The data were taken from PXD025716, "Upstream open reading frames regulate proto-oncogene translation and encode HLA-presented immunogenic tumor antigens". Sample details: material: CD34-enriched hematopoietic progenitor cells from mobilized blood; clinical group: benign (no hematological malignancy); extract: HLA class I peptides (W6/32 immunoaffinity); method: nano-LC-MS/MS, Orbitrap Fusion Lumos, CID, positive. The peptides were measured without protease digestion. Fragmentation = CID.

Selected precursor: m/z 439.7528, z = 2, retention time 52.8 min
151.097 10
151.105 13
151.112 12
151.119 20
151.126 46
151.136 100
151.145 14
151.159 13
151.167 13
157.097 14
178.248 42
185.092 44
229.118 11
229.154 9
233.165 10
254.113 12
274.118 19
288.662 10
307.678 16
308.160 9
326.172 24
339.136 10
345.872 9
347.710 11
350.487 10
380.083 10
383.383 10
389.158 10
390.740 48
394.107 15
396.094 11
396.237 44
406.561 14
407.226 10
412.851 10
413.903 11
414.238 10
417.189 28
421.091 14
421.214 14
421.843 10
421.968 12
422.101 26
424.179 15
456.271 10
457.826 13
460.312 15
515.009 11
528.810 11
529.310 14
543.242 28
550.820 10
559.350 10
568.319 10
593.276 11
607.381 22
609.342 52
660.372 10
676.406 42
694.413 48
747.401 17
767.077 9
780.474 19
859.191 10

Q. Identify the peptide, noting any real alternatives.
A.
  SPSFKLSL | secure, 99%

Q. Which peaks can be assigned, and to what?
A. 694.41 (y6) | 185.09 (b2) | 396.24 (y7^2+) | 676.41 (y6-H2O) | 607.38 (y5) | 747.40 (b7) | 460.31 (y4) | 157.10 (a2) | 254.11 (b3-H2O) | 347.71 (y6^2+) | 660.37 (b6)

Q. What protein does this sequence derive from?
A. Serine/threonine-protein phosphatase 4 regulatory subunit 3A (PPP4R3A, Q6IN85), residues 741 to 748.

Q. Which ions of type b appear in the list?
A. b2, b6 and b7.

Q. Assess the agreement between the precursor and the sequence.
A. The calculated m/z equals 439.7527; accordingly, the error equals +0.1 ppm.

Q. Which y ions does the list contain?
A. y4, y5, y6 and y7.